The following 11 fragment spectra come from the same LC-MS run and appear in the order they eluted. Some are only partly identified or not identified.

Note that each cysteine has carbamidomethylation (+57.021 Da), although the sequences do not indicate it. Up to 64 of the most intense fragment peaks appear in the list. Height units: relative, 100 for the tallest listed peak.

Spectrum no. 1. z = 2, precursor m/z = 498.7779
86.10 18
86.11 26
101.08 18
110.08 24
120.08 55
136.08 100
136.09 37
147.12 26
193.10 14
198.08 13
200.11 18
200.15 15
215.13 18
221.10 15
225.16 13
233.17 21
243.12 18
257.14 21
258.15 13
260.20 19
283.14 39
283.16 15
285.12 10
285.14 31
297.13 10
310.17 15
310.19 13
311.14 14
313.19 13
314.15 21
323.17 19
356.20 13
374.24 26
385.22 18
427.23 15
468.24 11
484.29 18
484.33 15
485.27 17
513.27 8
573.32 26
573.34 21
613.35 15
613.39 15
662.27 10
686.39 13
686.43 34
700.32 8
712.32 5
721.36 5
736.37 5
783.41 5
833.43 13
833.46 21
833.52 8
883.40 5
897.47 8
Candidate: YFLAQNLK (very low, 35%); else YFIAQNLK (very low, 30%); else YFIAQNIK (very low, 30%)
Ion assignments, assuming the first:
a1	136.08
imm(F)	120.08
y6	686.43
y1	147.12
y3	374.24
y5	573.34
AQN internal	314.15
y2	260.20
imm(L/I)	86.10
y4-H2O	484.29
y4-NH3	485.27
LAQN internal	427.23
b2	311.14
LAQ internal	313.19
QNL internal	356.20
b7-NH3	833.43
y7	833.52

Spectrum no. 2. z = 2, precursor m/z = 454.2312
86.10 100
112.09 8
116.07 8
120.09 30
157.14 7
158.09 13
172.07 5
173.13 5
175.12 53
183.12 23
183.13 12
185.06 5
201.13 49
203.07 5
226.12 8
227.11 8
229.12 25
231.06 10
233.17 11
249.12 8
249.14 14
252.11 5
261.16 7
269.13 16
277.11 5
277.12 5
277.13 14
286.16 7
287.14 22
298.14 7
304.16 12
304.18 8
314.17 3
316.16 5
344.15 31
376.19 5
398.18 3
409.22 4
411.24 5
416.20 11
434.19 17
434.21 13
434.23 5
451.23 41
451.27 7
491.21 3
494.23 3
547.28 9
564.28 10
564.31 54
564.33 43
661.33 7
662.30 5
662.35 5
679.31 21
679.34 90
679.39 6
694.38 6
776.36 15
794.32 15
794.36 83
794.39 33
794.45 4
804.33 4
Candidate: LDDLFER (high, 99%)
Ion assignments:
y5	679.34
y6	794.36
y4	564.31
y1	175.12
a2	201.13
y3	451.23
b3	344.15
b2	229.12
y2-NH3	287.14
y6-H2O	776.36
y1-NH3	158.09
y3-NH3	434.21
y2	304.16
DD internal	231.06
y4-NH3	547.28
FE-CO internal	249.12
LF internal	261.16
y2-H2O	286.16
y5-H2O	661.33
a3	316.16
FE internal	277.12
DLF internal	376.19
y5-NH3	662.30
DD-CO internal	203.07
DDLF internal	491.21

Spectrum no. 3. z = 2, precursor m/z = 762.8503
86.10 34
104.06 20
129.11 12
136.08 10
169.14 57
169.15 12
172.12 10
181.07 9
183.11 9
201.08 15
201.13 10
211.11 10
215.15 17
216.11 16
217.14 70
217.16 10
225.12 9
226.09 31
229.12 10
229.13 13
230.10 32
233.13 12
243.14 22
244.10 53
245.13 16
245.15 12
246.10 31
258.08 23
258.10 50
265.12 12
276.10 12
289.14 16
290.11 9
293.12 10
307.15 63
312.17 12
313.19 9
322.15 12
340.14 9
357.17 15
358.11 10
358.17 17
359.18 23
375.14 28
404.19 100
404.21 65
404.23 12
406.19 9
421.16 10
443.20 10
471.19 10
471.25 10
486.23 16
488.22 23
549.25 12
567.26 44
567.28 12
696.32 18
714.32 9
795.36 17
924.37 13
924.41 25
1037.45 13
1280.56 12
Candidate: IMNEIEVEYPCK (high, 99%)
Ion assignments:
y3	404.19
a2	217.14
y2	307.15
y4	567.26
y7	924.41
b3	359.18
b4	488.22
y5	696.32
y6	795.36
b2	245.13
y2-H2O	289.14
NEI internal	357.17
y10	1280.56
y4-H2O	549.25
YPC internal	421.16
b4-NH3	471.19
y2-NH3	290.11

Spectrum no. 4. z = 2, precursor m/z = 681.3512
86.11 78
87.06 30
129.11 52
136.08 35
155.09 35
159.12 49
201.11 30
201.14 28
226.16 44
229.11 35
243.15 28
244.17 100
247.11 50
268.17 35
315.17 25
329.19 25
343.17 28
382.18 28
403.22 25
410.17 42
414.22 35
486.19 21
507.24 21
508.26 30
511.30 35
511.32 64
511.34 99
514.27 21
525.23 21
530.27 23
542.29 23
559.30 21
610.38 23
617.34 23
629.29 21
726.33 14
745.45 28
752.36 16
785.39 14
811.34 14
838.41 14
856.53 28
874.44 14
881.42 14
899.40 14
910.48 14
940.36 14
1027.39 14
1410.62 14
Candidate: LDNVM(+15.99)YVPGLPK (fairly high, 90%)
Ion assignments:
y2	244.17
y5	511.32
y2-H2O	226.16
b3	343.17
a3	315.17
y6	610.38

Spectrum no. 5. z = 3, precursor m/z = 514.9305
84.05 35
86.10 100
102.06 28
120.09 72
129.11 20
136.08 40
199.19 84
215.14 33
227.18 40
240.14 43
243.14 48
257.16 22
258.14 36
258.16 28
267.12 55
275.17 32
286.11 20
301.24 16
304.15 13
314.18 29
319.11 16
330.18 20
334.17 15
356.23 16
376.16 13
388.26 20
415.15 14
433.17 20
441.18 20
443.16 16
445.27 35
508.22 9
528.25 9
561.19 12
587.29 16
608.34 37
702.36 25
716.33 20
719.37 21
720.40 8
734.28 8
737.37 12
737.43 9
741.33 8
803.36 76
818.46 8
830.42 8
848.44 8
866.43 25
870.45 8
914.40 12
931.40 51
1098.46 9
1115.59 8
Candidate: IIESSFEEYGLQK (high, 99%)
Ion assignments:
b2	227.18
y5	608.34
y2-NH3	258.14
y4	445.27
y2	275.17
y7	866.43
y2-H2O	257.16
y6-H2O	719.37
y3	388.26
b3	356.23
YGL internal	334.17
y6	737.37

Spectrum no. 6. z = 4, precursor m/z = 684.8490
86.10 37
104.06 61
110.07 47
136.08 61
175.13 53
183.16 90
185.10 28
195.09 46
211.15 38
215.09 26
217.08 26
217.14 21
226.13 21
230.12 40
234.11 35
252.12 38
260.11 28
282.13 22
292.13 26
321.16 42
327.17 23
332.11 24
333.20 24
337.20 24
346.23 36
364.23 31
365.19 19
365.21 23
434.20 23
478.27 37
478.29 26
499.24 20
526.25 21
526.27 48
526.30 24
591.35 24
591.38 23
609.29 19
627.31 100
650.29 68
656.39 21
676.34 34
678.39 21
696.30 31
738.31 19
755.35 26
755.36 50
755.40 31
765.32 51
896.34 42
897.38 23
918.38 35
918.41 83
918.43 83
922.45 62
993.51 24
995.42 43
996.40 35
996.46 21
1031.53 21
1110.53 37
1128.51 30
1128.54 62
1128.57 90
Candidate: LIHGGISEDATTGAVSVPIYQTSTYR (high, 99%)
Ion assignments:
y5	627.31
y9	1128.57
y7	918.43
b9	922.45
y1	175.13
y6	755.36
y4	526.27
imm(H)	110.07
y2-NH3	321.16
b5	478.27
y9-H2O	1110.53
b3-H2O	346.23
b3	364.23
b10	993.51
b6	591.35
SED internal	332.11
b7	678.39
y8	1031.53
y5-H2O	609.29
IHGG internal	365.19
Probable co-eluting peptide: GAMIVMDMADSAR/2 at m/z 684.30, with b3 260.11, y6 650.29, y7 765.32, y9 995.42

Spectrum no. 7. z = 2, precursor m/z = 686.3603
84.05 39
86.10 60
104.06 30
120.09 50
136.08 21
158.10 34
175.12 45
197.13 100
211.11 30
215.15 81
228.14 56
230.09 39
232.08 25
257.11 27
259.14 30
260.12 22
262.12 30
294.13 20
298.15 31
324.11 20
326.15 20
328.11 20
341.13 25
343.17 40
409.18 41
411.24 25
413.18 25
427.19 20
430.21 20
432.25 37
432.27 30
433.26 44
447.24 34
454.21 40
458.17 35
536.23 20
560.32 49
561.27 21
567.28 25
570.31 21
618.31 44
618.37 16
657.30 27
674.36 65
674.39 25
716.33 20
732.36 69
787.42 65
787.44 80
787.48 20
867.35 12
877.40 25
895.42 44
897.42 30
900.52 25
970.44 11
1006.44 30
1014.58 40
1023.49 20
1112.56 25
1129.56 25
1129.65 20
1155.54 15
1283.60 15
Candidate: EIDNLLNLSGQR (high, 99%)
Ion assignments:
a2	215.15
y7	787.44
y6	674.36
y5	560.32
y1	175.12
b4-H2O	454.21
y3-NH3	343.17
y9	1014.58
y4	447.24
b5-H2O	567.28
y8	900.52
y10-NH3	1112.56
y10	1129.56
y4-NH3	430.21

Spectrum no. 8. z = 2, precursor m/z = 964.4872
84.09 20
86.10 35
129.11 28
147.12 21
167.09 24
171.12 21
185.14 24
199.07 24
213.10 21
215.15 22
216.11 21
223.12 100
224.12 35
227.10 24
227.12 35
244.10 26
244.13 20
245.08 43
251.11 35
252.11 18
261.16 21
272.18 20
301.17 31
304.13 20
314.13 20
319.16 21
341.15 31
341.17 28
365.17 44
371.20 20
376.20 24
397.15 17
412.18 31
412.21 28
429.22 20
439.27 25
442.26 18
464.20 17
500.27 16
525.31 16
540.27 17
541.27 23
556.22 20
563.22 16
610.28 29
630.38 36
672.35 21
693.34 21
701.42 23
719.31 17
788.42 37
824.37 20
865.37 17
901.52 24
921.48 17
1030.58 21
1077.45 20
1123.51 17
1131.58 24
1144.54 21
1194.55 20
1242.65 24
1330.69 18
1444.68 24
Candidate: LGSPENAQTELSAGIELAK (high, 99%)
Ion assignments:
y8	788.42
y6	630.38
y11	1131.58
y9	901.52
y12-NH3	1242.65
y7	701.42
y10	1030.58
b2	171.12
y1	147.12
y4-H2O	442.26
y13	1330.69
b11-NH3	1123.51

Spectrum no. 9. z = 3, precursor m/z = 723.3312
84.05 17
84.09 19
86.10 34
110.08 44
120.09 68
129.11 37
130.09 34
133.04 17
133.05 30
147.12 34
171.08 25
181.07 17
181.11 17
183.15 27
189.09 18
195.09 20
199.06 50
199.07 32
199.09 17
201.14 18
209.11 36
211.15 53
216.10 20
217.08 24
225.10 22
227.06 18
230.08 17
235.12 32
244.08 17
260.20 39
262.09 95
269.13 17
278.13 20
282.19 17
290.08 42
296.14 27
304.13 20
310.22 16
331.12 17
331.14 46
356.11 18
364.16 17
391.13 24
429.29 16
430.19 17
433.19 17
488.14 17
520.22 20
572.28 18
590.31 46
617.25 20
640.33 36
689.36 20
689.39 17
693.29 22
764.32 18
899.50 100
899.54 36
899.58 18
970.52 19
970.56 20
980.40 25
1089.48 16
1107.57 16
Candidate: CETDFSSFSHAPLVTNDLK (fairly high, 90%)
Ion assignments:
y8	899.50
a2	262.09
y5	590.31
b2	290.08
y2	260.20
PLVTND internal	640.33
y1	147.12
SHA internal	296.14
b3	391.13
y9	970.56
VTND internal	430.19
a1	133.04
y6	689.39
TDF internal	364.16
b4-H2O	488.14
PLV internal	310.22

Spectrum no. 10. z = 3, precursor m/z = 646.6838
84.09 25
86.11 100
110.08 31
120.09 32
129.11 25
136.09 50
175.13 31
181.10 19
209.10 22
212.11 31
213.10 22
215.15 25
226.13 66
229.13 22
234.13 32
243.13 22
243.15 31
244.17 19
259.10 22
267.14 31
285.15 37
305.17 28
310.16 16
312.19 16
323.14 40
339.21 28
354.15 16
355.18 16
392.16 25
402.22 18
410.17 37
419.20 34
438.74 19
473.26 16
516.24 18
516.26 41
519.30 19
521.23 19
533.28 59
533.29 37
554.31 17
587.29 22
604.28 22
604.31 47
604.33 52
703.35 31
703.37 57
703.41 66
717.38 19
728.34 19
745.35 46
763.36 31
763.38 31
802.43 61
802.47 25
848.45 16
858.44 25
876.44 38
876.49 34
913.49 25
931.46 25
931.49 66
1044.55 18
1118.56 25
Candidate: EPNSKPQILEVVAPNFR (fairly high, 90%)
Ion assignments:
y6	703.41
y8	931.49
y4	533.28
b13²⁺	703.37
y5	604.31
y4-NH3	516.26
b3-H2O	323.14
b8-H2O	876.44
b4-H2O	410.17
y3-NH3	419.20
b7-H2O	763.38
y4²⁺	267.14
y2-NH3	305.17
y8-H2O	913.49
b10-H2O	1118.56
y7	802.47
y5-NH3	587.29
b8-H2O²⁺	438.74
y9	1044.55

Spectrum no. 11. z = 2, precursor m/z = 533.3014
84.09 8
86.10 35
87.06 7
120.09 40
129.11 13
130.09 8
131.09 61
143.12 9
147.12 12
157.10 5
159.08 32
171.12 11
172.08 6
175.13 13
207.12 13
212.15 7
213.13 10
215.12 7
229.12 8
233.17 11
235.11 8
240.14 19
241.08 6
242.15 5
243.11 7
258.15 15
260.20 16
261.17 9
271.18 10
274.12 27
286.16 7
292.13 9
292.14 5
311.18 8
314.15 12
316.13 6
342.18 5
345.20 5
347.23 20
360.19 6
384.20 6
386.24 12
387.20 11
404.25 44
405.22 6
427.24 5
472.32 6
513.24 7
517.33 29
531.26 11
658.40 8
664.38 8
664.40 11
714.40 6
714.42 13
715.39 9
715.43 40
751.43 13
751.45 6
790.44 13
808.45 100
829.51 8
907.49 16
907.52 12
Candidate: SAVGSFLGSLK (high, 99%)
Ion assignments:
y8	808.45
y4	404.25
b2	159.08
y5	517.33
GSF-H2O internal	274.12
y3	347.23
b3-H2O	240.14
y2	260.20
b3	258.15
y7	751.43
y8-H2O	790.44
y1	147.12
y4-H2O	386.24
y9	907.52
b6-H2O	531.26
y6	664.40
GSF internal	292.13
GSFL internal	405.22
b5-H2O	384.20

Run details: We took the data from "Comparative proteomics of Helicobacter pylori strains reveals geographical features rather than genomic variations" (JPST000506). Sample details: organism: Helicobacter pylori. The digestion used trypsin.